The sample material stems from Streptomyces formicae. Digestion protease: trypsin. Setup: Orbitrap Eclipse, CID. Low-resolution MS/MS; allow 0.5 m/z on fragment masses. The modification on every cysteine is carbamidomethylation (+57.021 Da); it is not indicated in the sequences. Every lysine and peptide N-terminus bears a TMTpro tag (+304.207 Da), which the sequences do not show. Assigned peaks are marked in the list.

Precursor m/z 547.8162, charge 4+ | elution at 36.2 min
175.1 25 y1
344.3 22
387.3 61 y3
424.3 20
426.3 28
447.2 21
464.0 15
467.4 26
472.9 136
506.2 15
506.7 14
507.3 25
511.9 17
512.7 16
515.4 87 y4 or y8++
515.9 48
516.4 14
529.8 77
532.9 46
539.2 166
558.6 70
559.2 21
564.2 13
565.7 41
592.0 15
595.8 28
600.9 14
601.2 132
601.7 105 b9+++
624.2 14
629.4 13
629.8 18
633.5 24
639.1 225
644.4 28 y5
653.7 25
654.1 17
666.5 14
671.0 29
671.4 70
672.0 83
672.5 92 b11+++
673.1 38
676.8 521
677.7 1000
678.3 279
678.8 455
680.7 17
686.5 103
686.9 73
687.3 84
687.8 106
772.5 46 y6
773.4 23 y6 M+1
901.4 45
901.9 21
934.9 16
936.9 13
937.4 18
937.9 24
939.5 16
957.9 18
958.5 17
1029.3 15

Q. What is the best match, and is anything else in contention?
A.
  KRHEQEQEQLVR, confident, 99%

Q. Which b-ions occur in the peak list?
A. b9 and b11.

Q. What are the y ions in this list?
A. y1, y3, y5 and y6.